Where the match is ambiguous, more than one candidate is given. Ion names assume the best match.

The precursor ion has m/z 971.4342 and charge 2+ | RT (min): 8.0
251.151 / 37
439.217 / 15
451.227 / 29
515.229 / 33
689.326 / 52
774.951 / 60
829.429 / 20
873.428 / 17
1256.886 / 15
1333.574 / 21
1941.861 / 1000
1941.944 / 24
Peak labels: 251.151 b2, 439.217 y3, 451.227 b4, 689.326 y5, 873.428 y7, 1333.574 y11, 1941.861 prec
Interpretation: HLEASADC(+57.02)GQALSYYEK [0.90]
Molecular formula: C83H124N22O30S
Precursor error: -1.9 ppm
Explained intensity: 89%
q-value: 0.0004
Observed mass: 1940.854 Da

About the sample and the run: The analysed material came from Mus musculus. Sample conditions: method: nanoLC-MS/MS, timsTOF Pro. The proteins underwent trypsin digestion.